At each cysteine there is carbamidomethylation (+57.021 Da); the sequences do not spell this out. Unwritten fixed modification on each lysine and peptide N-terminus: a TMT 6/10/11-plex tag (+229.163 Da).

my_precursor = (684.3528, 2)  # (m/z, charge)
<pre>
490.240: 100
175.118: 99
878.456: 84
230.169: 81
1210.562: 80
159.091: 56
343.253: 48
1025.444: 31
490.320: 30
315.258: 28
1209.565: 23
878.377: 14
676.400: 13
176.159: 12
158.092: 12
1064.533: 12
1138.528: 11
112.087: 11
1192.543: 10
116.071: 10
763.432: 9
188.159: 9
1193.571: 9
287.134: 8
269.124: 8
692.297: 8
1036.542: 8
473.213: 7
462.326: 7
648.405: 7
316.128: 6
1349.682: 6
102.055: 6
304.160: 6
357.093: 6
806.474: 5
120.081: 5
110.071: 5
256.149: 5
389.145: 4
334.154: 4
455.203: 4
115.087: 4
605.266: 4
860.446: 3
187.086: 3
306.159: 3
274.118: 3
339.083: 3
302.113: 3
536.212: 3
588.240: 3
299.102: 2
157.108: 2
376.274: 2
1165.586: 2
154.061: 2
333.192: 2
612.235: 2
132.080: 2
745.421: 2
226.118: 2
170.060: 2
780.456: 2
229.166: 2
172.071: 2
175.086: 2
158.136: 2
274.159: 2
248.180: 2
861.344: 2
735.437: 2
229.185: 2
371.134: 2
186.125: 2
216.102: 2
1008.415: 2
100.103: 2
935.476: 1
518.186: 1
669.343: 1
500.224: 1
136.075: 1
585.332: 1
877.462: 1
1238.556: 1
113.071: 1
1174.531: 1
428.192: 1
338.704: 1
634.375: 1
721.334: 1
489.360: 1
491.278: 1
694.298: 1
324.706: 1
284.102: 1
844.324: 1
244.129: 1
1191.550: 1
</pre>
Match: LFWSDWER [confident, 99%]
Mods: only the fixed ones | Molecular formula: C63[13C]4H91N14[15N]O16 | Monoisotopic mass: 1366.6873 Da | Error: +2.8 ppm | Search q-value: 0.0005 | Organism: Nematostella vectensis | Observed mass: 1366.691 Da | Order not fixed by the main ion series: none
Ion assignments:
ion	m/z
imm E	102.055
imm R-NH3	112.087
imm F	120.081
y1-H2O	157.108
y1-NH3	158.092
imm W	159.091
y1	175.118
whole tag	230.169
int WS	274.118
y2-NH3	287.134
int DW	302.113
y2	304.160
int FW-CO	306.159
a1	315.258
int WE	316.128
int FW	334.154
b1	343.253
int WSD-H2O	371.134
int WSD	389.145
a2	462.326
y3-NH3	473.213
y3	490.240
b2	490.320
int SDWE	518.186
int FWSD	536.212
y4-NH3	588.240
y4	605.266
a3	648.405
b3	676.400
y5	692.297
a4	735.437
b4-H2O	745.421
b4	763.432
b5-H2O	860.446
y6-NH3	861.344
y6	878.377
b5	878.456
y7-NH3	1008.415
y7	1025.444
a6	1036.542
b6	1064.533
a7	1165.586
b7	1193.571

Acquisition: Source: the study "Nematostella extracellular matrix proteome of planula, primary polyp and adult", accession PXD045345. Taxon: Nematostella vectensis. Conditions of this sample: material: decellularized mesoglea (extracellular matrix). Protease: trypsin. Instrument = Q Exactive.